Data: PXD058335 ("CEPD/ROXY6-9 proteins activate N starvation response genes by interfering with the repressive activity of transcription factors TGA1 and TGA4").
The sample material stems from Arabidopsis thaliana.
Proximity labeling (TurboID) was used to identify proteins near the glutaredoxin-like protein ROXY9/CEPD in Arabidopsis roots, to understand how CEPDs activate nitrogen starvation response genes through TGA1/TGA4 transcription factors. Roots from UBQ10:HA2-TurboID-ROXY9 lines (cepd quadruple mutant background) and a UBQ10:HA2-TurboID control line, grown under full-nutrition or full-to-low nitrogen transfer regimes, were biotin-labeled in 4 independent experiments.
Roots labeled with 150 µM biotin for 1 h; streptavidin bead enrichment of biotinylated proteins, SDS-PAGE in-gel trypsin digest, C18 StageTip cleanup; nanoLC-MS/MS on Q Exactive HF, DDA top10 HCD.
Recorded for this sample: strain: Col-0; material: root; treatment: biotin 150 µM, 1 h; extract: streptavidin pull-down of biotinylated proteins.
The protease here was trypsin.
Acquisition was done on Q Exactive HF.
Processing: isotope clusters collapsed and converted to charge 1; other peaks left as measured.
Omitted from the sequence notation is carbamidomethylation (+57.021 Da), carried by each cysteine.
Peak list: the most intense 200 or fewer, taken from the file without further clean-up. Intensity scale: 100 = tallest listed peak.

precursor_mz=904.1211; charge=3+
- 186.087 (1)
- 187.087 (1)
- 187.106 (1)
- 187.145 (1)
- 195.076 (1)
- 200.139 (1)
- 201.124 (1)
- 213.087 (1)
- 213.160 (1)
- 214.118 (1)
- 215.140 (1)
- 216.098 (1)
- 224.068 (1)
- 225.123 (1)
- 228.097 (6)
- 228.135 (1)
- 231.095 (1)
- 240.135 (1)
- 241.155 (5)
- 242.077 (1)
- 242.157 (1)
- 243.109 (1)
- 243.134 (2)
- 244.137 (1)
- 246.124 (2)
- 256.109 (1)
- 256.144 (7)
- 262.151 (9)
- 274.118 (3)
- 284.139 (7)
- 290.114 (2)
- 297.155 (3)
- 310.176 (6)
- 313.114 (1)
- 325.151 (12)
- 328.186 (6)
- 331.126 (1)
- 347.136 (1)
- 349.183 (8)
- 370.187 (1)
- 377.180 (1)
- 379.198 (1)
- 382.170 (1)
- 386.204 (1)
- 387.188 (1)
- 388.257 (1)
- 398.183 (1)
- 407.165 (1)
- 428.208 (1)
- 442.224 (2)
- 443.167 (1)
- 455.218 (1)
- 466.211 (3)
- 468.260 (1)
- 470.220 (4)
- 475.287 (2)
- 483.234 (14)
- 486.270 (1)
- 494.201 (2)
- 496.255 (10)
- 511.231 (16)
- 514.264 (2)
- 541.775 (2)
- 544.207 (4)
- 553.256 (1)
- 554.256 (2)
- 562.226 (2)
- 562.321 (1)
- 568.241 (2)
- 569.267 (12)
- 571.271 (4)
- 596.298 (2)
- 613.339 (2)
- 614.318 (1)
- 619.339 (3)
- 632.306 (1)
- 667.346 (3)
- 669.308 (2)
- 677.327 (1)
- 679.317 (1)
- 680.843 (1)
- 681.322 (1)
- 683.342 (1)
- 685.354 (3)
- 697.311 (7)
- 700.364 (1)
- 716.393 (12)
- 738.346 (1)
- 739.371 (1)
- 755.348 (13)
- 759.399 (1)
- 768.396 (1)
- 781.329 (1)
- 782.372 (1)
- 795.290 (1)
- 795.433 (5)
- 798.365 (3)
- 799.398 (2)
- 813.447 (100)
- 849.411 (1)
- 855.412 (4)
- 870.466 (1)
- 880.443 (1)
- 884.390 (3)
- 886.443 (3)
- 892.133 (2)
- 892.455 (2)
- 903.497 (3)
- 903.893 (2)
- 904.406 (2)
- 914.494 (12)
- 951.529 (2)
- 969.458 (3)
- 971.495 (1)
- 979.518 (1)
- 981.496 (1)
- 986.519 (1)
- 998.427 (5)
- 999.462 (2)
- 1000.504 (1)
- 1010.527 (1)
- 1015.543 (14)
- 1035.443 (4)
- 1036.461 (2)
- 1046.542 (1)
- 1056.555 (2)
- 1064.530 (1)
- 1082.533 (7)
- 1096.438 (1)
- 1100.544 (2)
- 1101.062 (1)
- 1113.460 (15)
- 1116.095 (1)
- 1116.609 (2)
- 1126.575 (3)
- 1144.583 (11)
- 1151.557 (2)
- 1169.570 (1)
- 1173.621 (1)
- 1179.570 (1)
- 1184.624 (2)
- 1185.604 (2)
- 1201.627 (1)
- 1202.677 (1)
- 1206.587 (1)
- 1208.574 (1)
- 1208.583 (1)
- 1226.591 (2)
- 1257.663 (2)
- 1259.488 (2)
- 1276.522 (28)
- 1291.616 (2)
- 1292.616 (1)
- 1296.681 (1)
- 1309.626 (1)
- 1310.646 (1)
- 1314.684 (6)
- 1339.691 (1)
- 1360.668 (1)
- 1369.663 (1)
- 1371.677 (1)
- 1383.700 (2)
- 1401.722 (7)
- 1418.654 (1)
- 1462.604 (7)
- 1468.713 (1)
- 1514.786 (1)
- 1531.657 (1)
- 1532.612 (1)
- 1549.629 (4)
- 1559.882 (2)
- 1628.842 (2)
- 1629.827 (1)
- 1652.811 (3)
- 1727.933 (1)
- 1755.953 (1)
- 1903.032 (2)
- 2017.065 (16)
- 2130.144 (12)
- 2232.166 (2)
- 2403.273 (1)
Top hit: [Acetyl]-ANPWWTGQVNLSGLETTPPGSSQLK
ID confidence: confident, 99%
Molecular formula: C121H184N32O39
Theoretical neutral mass: 2709.3398 Da
Cleavages seen: 20 of 24
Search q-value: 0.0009
Assignments: 813.447 = y8; 511.231 = b4; 483.234 = a4; 1015.543 = y10; 914.494 = y9; 325.151 = b3; 716.393 = y7; 1144.583 = y11; 1401.722 = y14; 256.144 = internal-PW-28; 697.311 = b5; 284.139 = internal-PW; 1314.684 = y13; 310.176 = y6^2+; 228.097 = b2; 795.433 = y8-18; 470.220 = internal-PWW; 1126.575 = y11-18; 297.155 = a3; 798.365 = b6; 619.339 = y6; 554.256 = internal-PPGSSQ; 243.134 = internal-LE; 1291.616 = b11-18; 1257.663 = y12; 494.201 = b4-17; 475.287 = y4; 1628.842 = y16; 1383.700 = y14-18; 387.188 = internal-SGLE; 228.135 = internal-QV; 1309.626 = b11; 215.140 = internal-LE-28; 213.087 = internal-ET-18; 1514.786 = y15; 562.321 = y5; 781.329 = b6-17; 214.118 = internal-VN; 1292.616 = b11-18 isotope; 216.098 = internal-SQ; 398.183 = internal-NPW; 386.204 = internal-TGQV; 200.139 = internal-QV-28; 186.087 = internal-GQ; 1296.681 = y13-18; 1727.933 = y17; 225.123 = internal-LE-18; 388.257 = y3; 244.137 = internal-LE isotope; 231.095 = internal-ET; 201.124 = internal-LS